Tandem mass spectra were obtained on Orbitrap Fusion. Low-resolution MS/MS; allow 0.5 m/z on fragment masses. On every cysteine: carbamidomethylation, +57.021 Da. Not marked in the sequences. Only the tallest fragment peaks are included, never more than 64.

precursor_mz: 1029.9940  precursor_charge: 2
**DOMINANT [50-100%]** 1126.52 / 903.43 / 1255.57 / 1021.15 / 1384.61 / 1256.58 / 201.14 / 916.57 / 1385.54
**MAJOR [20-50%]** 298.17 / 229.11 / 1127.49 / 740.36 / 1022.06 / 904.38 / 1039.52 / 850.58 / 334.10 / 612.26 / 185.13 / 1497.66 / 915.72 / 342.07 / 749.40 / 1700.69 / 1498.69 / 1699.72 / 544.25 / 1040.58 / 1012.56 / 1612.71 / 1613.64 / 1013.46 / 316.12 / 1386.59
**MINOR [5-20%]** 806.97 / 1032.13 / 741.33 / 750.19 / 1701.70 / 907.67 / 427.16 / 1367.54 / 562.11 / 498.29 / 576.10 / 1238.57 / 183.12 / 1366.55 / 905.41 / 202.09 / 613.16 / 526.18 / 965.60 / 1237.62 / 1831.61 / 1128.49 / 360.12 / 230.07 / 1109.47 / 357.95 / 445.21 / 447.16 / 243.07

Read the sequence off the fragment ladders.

The neutral mass calculated from the precursor m/z 1029.9940 and charge 2+ is 2057.973 Da.

y series (read from the C-terminus; start 19.018, water plus a proton):
y? 185.13: +166.11 = a gap (residues unknown)
y? 298.17: +113.04 = L/I
y? 427.16: +128.99 = E
y? 498.29: +71.13 = A
y? 612.26: +113.97 = N
y? 740.36: +128.10 = K/Q
y? 903.43: +163.07 = Y
y? 1039.52: +136.09 = a gap (residues unknown)
y? 1126.52: +87.00 = S
y? 1255.57: +129.05 = E
y? 1384.61: +129.04 = E
y? 1497.66: +113.05 = L/I
y? 1612.71: +115.05 = D
y? 1699.72: +87.01 = S
Gap between the last y ion and the whole peptide (MH+): 359.26 = a gap (residues unknown)

b ladder, read from the N-terminal end, beginning with a proton (1.007):
b2 229.11: +228.10 = a gap consistent with D + L/I, or E + V, or M + P, or N + N
b3 360.12: +131.01 = M
b4 447.16: +87.04 = S
b5 562.11: +114.95 = D

So far the sequence reads [gap 228.10]MSDLEES[gap 136.09]Y(K/Q)NAEL[gap 166.11], with masses in place of the unread parts. Each L may be isoleucine.

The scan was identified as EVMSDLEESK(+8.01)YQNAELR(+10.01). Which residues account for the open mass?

- EV: calculated 228.111, observed 228.10
- K(+8.01): calculated 136.109, observed 136.09
- R(+10.01): calculated 166.109, observed 166.11
The peptide's calculated mass is 2057.969 Da.

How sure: 99%
Assignments:
- 185.13: y1
- 298.17: y2
- 427.16: y3
- 498.29: y4
- 612.26: y5
- 740.36: y6
- 903.43: y7
- 1039.52: y8
- 1126.52: y9
- 1255.57: y10
- 1384.61: y11
- 1497.66: y12
- 749.40: y12²⁺
- 1612.71: y13
- 806.97: y13²⁺
- 1699.72: y14
- 850.58: y14²⁺
- 965.60: y16²⁺
- 229.11: b2
- 360.12: b3
- 447.16: b4
- 562.11: b5
- 1109.47: y9-NH3
- 1237.62: y10-H2O
- 1238.57: y10-NH3
- 1366.55: y11-H2O
- 1367.54: y11-NH3
- 342.07: b3-H2O
- 544.25: b5-H2O
- 201.14: a2
- 1021.15: prec-H2O²⁺
- 613.16: y5 M+1
- 741.33: y6 M+1
- 904.38: y7 M+1
- 1040.58: y8 M+1
- 1127.49: y9 M+1
- 1256.58: y10 M+1
- 1385.54: y11 M+1
- 1498.69: y12 M+1
- 1613.64: y13 M+1
- 1700.69: y14 M+1